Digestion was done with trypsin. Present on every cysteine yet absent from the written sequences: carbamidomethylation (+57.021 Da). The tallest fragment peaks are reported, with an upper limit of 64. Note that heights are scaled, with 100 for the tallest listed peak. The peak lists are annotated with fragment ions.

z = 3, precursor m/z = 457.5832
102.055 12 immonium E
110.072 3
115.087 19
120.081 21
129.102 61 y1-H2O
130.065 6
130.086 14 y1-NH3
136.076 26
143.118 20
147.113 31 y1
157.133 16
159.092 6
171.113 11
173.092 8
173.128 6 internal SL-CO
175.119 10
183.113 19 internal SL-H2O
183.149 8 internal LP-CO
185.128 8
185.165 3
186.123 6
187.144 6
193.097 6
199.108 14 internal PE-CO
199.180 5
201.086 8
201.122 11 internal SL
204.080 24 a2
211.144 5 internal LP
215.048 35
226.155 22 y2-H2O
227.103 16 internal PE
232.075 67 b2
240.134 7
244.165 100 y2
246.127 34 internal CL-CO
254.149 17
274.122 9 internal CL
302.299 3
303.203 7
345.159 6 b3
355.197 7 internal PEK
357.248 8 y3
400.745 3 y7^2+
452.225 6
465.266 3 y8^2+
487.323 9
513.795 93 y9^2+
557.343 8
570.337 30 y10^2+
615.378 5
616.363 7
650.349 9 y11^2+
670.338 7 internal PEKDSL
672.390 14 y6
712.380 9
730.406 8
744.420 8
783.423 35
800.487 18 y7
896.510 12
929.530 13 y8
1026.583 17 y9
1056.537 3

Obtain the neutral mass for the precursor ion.
First m/z − 1.00728, then × 3: 1369.728 Da.

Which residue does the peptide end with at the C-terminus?
That is lysine (K).

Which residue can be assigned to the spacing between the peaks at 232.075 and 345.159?
The match is leucine or isoleucine (L/I): gap 113.084, residue mass 113.084.

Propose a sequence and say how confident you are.
1) ACLPEKDSLLPK [99%]